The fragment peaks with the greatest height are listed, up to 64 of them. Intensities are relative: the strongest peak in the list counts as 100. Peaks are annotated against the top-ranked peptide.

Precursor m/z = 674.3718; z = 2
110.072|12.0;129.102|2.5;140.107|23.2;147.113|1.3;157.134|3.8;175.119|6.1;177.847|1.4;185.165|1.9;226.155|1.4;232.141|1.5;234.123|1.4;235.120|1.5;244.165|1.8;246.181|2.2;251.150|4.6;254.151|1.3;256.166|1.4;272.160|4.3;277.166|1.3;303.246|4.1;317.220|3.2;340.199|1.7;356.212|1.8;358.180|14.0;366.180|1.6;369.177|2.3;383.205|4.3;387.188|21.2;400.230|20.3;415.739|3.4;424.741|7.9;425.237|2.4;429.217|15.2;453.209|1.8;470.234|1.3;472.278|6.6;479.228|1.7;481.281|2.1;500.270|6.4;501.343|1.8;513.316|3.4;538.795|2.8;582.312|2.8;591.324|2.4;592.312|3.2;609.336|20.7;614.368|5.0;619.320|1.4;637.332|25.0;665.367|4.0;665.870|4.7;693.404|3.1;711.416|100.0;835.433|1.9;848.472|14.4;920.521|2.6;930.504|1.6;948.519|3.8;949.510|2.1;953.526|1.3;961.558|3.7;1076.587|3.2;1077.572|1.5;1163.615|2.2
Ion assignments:
imm(H) 110.072
a1 157.134
y1 175.119
y2 232.141
int. HP 235.120
a2 244.165
int. LH 251.150
b2-H2O 254.151
b2 272.160
y7^2 356.212
int. DLH 366.180
b3-H2O 369.177
y4-NH3 383.205
b3 387.188
y4 400.230
y8-H2O^2 415.739
y8^2 424.741
int. SDLH 453.209
y9-H2O^2 472.278
y9^2 481.281
b4 500.270
y5 513.316
y10^2 538.795
y11^2 582.312
a5 609.336
y6 614.368
b5-H2O 619.320
b5 637.332
parent-H2O^2 665.367
parent-H2O^2 isotope 665.870
y7-H2O 693.404
y7 711.416
b7 835.433
y8 848.472
a8 920.521
b8-H2O 930.504
b8 948.519
y9 961.558
y10 1076.587
y11 1163.615
Candidate sequences:
1. K[+56.0262]SDLHPTLPAGR (likely)
2. [+56.0262]-KSDLHPTLPAGR (unlikely)
Protein match: Cell cycle control protein 50A (TMEM30A, Q9NV96); Position in protein: 279-290; Protein's organism: Homo sapiens

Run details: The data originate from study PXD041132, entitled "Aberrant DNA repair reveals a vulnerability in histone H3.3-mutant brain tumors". Biological source: Homo sapiens. Experimental condition: strain: U2OS; material: cells (histone gel bands from total extract). Enzymatic digestion was performed using trypsin. These are HCD spectra acquired on Q Exactive HF.